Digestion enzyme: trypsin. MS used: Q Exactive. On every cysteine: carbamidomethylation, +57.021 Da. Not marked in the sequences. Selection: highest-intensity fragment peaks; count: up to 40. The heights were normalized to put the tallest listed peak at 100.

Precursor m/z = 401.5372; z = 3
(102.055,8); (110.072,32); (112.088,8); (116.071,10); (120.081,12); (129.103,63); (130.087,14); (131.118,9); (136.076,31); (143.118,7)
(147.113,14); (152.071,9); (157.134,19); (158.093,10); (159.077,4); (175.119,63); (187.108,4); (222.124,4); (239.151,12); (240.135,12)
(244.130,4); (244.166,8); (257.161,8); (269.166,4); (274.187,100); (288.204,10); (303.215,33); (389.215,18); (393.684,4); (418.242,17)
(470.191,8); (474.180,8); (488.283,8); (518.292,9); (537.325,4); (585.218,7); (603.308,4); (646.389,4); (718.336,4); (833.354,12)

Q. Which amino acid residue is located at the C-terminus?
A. Arginine, i.e. R.

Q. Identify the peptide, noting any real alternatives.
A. LQKDDDVDVR 0.99

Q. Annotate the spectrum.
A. 274.187 y(2)+, 175.119 y(1)+, 389.215 y(3)+, 158.093 y(1)-NH3+, 488.283 y(4)+, 474.180 KDDD internal, 112.088 R-NH3 immonium, 257.161 y(2)-NH3+, 603.308 y(5)+, 718.336 y(6)+

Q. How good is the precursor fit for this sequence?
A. A theoretical m/z of 401.5386 puts the error at -3.4 ppm.

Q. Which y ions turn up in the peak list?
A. y1, y2, y3, y4, y5 and y6.